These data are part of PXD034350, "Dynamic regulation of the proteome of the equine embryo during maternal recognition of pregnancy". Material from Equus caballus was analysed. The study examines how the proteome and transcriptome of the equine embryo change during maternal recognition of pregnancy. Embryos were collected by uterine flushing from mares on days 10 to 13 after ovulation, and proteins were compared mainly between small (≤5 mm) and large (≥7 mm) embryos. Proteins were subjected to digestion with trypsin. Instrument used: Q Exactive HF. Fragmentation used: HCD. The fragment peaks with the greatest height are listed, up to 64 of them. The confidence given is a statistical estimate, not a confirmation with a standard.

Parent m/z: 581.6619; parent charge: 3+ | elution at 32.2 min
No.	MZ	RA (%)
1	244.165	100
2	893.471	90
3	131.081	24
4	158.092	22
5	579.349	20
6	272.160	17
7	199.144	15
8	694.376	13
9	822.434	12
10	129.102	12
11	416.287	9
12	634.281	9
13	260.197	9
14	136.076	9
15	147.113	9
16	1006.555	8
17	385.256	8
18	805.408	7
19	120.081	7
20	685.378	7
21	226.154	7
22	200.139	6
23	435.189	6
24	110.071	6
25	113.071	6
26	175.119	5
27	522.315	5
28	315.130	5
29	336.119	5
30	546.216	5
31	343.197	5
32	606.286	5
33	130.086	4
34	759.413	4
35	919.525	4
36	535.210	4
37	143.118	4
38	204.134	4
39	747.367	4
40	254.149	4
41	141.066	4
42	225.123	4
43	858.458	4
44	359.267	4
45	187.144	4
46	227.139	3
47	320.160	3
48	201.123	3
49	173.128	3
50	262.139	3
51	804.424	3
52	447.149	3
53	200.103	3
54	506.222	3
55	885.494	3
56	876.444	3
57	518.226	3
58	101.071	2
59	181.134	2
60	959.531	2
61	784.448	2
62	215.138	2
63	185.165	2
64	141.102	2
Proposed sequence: TSLRPFGVTVYHPLR
Estimated confidence: high, 90%
Lower-ranked matches: none
Mods: none; Formula: C81H127N23O20; Calculated monoisotopic mass: 1741.9628 Da; Precursor mass error: +0.6 ppm; Cleavages seen: 7 of 14; From protein: Low-density lipoprotein receptor-related protein 2 (LRP2, F6ZGI6); Position in protein: 646-660; Residues the ladder does not order: T1-G7, P13-L14
Matched peaks: 158.09 is y1-NH3; 136.08 is Y immonium; 385.26 is y3; 120.08 is F immonium; 685.38 is y5; 110.07 is H immonium; 175.12 is y1; 522.32 is y4; 343.20 is y5^2; 759.41 is b7; 885.49 is y7; 959.53 is b9; 784.45 is y6